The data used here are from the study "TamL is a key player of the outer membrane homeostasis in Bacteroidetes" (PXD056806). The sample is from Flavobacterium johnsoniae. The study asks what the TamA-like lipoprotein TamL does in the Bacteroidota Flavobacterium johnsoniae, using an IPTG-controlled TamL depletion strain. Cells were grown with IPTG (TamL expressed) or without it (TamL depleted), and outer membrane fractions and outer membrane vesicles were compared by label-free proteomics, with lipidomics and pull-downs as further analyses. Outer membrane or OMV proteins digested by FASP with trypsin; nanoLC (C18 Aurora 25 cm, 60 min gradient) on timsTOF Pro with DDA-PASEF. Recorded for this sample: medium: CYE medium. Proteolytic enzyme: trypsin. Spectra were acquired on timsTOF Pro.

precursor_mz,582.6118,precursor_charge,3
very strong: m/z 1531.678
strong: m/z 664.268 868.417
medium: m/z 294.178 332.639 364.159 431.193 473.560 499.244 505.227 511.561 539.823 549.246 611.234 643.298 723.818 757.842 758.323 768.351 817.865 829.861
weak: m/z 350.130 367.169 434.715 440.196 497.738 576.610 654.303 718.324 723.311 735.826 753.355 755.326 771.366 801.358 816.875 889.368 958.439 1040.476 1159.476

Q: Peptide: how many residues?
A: 15 residues long.

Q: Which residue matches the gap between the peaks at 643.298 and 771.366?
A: The difference is 128.068, which corresponds to glutamine (Q), residue mass 128.059.

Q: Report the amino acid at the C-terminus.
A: K (lysine).

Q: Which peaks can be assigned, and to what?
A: y(2)+ (294.178) | y(5)+ (643.298) | y(6)+ (771.366) | y(7)+ (868.417) | y(7)++ (434.715) | y(9)+ (1040.476) | y(13)+ (1531.678) | y(14)++ (816.875) | y(6)-H2O+ (753.355) | y(13)-NH3++ (757.842) | b(8)-NH3++ (431.193) | b(9)-NH3+ (958.439) | b(13)-NH3++ (718.324) | precursor-H2O+++ (576.610) | int(PEH) (364.159) | int(PEHQGD) (664.268)

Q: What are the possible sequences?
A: LTPEHQGDPQFSDFK - high

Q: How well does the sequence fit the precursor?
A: Computed m/z 582.6092, giving +4.5 ppm error.